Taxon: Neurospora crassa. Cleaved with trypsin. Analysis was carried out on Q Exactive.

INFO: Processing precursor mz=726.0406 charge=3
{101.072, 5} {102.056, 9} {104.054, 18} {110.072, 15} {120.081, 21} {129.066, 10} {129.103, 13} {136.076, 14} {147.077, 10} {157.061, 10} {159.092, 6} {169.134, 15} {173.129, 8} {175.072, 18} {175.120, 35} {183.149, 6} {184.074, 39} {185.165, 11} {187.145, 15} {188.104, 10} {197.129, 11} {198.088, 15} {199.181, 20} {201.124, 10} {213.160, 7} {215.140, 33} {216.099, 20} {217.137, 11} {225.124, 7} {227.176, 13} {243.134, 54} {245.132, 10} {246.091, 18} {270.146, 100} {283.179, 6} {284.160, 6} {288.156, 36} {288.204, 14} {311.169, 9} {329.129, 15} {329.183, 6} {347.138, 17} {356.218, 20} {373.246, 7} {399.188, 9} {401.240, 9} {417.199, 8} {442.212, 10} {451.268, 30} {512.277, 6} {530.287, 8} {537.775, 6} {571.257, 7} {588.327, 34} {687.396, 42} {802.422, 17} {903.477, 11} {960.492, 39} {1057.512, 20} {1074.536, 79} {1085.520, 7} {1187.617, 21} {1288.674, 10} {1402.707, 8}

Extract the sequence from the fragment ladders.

With a charge of 3+, the precursor at m/z 726.0406 amounts to 2175.100 Da as a neutral molecule.

y ladder, starting at 19.018 for water plus a proton, read from the C-terminus:
y1 175.120: +156.102 = R
y2 288.204: +113.084 = L/I
y3 451.268: +163.064 = Y
y4 588.327: +137.059 = H
y5 687.396: +99.069 = V
y6 802.422: +115.026 = D
y7 903.477: +101.055 = T
y8 960.492: +57.015 = G
y9 1074.536: +114.044 = N
y10 1187.617: +113.081 = L/I
y11 1288.674: +101.057 = T
y12 1402.707: +114.033 = N
Delta (MH+ - last y): 773.40 = residues not identified by this step

b ions in order from the N-terminus, measured from a proton (1.007):
b2 175.072: +174.065 = perhaps S + S
b3 288.156: +113.084 = L/I
b4 401.240: +113.084 = L/I
b5 530.287: +129.047 = E

Across the two ladders, b 530.287 to the complement of y 1402.707: 244.12 = perhaps F + P, or L/I + M (order unknown)

Reading, N- to C-terminus: (174.065 Da)LLE(244.12 Da)NTLNGTDVHYLR (unresolved stretches are given as masses). Any L could be I.

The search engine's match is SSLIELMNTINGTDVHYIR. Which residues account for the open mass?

The gap of 174.065 is SS, calculated 174.064.
The gap of 244.12 is LM, calculated 244.125.
Total: 2175.099 Da calculated, 2175.100 Da from the precursor.

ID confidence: very strong
Fragment assignments:
- 270.15: b3-H2O
- 1074.54: y9
- 243.13: internal-IE
- 687.40: y5
- 960.49: y8
- 288.16: b3
- 175.12: y1
- 588.33: y4
- 215.14: internal-TI
- 451.27: y3
- 1187.62: y10
- 1057.51: y9-NH3
- 216.10: internal-NT
- 199.18: internal-LI-CO
- 356.22: internal-LIE
- 246.09: internal-MN
- 104.05: immonium M
- 175.07: b2
- 802.42: y6
- 347.14: internal-MNT
- 329.13: internal-MNT-H2O
- 187.15: internal-TI-CO
- 110.07: immonium H
- 198.09: internal-NT-H2O
- 288.20: y2
- 136.08: immonium Y
- 227.18: internal-LI
- 903.48: y7
- 197.13: internal-TI-H2O
- 217.14: internal-LM-CO
- 1288.67: y11
- 147.08: a2
- 201.12: internal-SL
- 188.10: internal-NT-CO
- 157.06: b2-H2O
- 245.13: internal-LM
- 102.06: immonium E
- 401.24: b4
- 1402.71: y12
- 173.13: internal-SL-CO
- 530.29: b5
- 225.12: internal-IE-H2O
- 373.25: a4
- 537.78: y9^2
- 512.28: b5-H2O
- 329.18: internal-NTI